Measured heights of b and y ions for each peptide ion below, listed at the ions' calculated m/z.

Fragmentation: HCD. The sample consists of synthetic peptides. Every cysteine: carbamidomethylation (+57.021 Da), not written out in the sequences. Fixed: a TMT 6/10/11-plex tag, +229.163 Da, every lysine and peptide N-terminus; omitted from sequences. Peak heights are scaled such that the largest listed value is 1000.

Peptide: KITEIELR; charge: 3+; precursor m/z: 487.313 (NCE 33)
{175.119, 160} y1; {288.203, 600} y2;
{294.218, 80} b1^2+; {350.760, 50} b2^2+;
{401.284, 40} b3^2+; {465.805, 300} b4^2+;
{522.347, 220} b5^2+; {530.330, 60} y4;
{586.868, 1000} b6^2+; {643.410, 90} b7^2+;
{659.372, 20} y5; {760.420, 50} y6;
{873.504, 30} y7

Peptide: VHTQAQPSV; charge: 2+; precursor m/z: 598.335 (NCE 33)
{205.118, 140} y2; {302.171, 1000} y3;
{329.239, 40} b1; {348.206, 210} b4^2+;
{383.724, 330} b5^2+; {430.230, 30} y4;
{447.753, 580} b6^2+; {466.298, 110} b2;
{496.280, 30} b7^2+; {539.796, 20} b8^2+;
{567.345, 80} b3; {695.404, 130} b4;
{766.441, 260} b5; {894.500, 670} b6

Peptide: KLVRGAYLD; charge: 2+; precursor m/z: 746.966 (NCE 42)
{134.045, 73} y1; {247.129, 342} y2;
{478.344, 439} b4^2+; {506.855, 293} b5^2+;
{542.374, 780} b6^2+; {587.428, 1000} b1;
{623.905, 756} b7^2+; {680.447, 171} b8^2+;
{694.352, 219} y6; {700.512, 390} b2;
{793.420, 122} y7; {799.581, 390} b3;
{906.504, 317} y8; {1246.804, 73} b7

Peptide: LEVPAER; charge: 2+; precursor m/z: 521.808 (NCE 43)
{175.119, 880} y1; {304.162, 50} y2;
{343.254, 270} b1; {375.199, 20} y3;
{472.297, 1000} b2; {571.365, 510} b3;
{668.418, 70} b4; {700.362, 90} y6;
{739.455, 80} b5

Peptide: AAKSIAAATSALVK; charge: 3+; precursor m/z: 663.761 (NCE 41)
{301.207, 170} b1; {365.255, 130} b3^2+;
{372.244, 120} b2; {376.276, 1000} y1;
{408.771, 430} b4^2+; {465.313, 600} b5^2+;
{475.344, 610} y2; {500.831, 840} b6^2+;
{536.350, 800} b7^2+; {571.869, 500} b8^2+;
{588.428, 320} y3; {622.392, 270} b9^2+;
{659.465, 190} y4; {665.908, 210} b10^2+;
{701.427, 140} b11^2+; {729.502, 50} b3;
{746.497, 210} y5; {757.969, 50} b12^2+;
{807.503, 20} b13^2+; {816.534, 60} b4;
{845.037, 20} y13^2+; {847.545, 140} y6;
{918.582, 160} y7; {929.618, 40} b5;
{989.619, 70} y8; {1000.656, 50} b6;
{1060.656, 60} y9; {1071.693, 40} b7;
{1142.730, 30} b8; {1173.740, 20} y10;
{1243.777, 20} b9; {1260.772, 20} y11;
{1330.809, 10} b10

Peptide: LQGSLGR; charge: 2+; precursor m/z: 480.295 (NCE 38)
{175.119, 1000} y1; {232.140, 110} y2;
{343.254, 370} b1; {489.278, 210} y5;
{528.334, 190} b3; {615.366, 690} b4;
{617.337, 360} y6; {728.450, 290} b5;
{785.472, 300} b6

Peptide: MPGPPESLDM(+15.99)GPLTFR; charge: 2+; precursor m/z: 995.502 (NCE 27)
{175.119, 53} y1; {322.187, 26} y2;
{361.211, 1000} b1; {458.263, 26} b2;
{515.285, 105} b3; {690.393, 26} y6;
{738.364, 184} y13^2+; {766.874, 26} y14^2+;
{815.401, 579} y15^2+; {837.429, 184} y7;
{838.433, 105} b6; {1153.576, 158} b9;
{1629.794, 132} y15

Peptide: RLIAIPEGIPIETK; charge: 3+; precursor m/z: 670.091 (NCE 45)
{193.639, 50} b1^2+; {250.181, 40} b2^2+;
{306.723, 70} b3^2+; {342.242, 250} b4^2+;
{376.276, 590} y1; {386.271, 210} b1;
{398.784, 180} b5^2+; {408.755, 30} y5^2+;
{447.310, 120} b6^2+; {477.323, 730} y2;
{499.355, 60} b2; {511.832, 250} b7^2+;
{540.342, 260} b8^2+; {606.366, 1000} y3;
{612.439, 140} b3; {683.477, 590} b4;
{719.450, 440} y4; {796.561, 350} b5;
{816.503, 610} y5; {1022.656, 310} b7;
{1079.677, 520} b8; {1192.761, 30} b9

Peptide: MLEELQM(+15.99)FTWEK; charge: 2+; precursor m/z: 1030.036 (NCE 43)
{361.211, 1000} b1; {376.276, 670} y1;
{474.295, 440} b2; {505.318, 340} y2;
{603.337, 680} b3; {691.398, 360} y3;
{732.380, 990} b4; {792.445, 190} y4;
{845.464, 390} b5; {939.514, 110} y5;
{973.523, 320} b6; {1120.558, 10} b7

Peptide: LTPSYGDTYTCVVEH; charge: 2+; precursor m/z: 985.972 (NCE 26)
{156.077, 1000} y1; {285.119, 550} y2;
{343.254, 240} b1; {384.188, 390} y3;
{444.302, 450} b2; {483.256, 100} y4;
{628.387, 60} b4; {643.287, 90} y5;
{744.334, 70} y6; {791.450, 80} b5;
{814.849, 20} y14^2+; {848.472, 30} b6;
{907.398, 20} y7; {963.498, 220} b7;
{1008.445, 80} y8; {1064.546, 90} b8;
{1180.494, 20} y10; {1227.609, 100} b9;
{1328.657, 70} b10; {1488.688, 60} b11;
{1527.642, 70} y13; {1587.756, 90} b12;
{1628.690, 20} y14; {1686.825, 100} b13;
{1815.867, 70} b14

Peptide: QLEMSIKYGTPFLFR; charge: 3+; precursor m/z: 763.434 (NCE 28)
{175.119, 1000} y1; {358.229, 500} b1;
{600.355, 500} b3; {644.889, 1000} b7^2+;
{679.393, 1000} y5; {726.420, 500} b8^2+;
{805.455, 1000} b10^2+; {844.973, 500} y12^2+;
{966.037, 500} y14^2+

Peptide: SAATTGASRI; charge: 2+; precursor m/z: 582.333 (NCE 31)
{132.102, 40} y1; {288.203, 10} y2;
{317.202, 260} b1; {375.235, 20} y3;
{388.239, 170} b2; {459.276, 160} b3;
{503.294, 100} y5; {516.785, 1000} b9^2+;
{560.324, 740} b4; {604.341, 50} y6;
{661.372, 110} b5; {705.389, 80} y7;
{718.393, 100} b6; {776.426, 90} y8;
{789.430, 170} b7; {847.463, 130} y9;
{876.462, 90} b8

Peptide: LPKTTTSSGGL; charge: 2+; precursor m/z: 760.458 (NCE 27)
{189.123, 10} y2; {246.145, 10} y3;
{333.177, 20} y4; {343.254, 1000} b1;
{420.209, 20} y5; {500.334, 90} b5^2+;
{521.257, 20} y6; {550.858, 120} b6^2+;
{589.335, 150} y10^2+; {594.374, 240} b7^2+;
{637.890, 340} b8^2+; {666.400, 300} b9^2+;
{694.911, 360} b10^2+; {723.352, 10} y8;
{797.565, 10} b3; {1100.708, 10} b6;
{1177.663, 350} y10

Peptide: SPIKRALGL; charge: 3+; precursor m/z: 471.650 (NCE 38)
{132.102, 355} y1; {189.123, 467} y2;
{302.207, 44} y3; {317.202, 755} b1;
{414.255, 111} b2; {442.802, 711} b4^2+;
{443.805, 111} y6^2+; {500.347, 133} y7^2+;
{520.853, 89} b5^2+; {527.339, 133} b3;
{529.346, 67} y5; {548.874, 1000} y8^2+;
{1096.740, 44} y8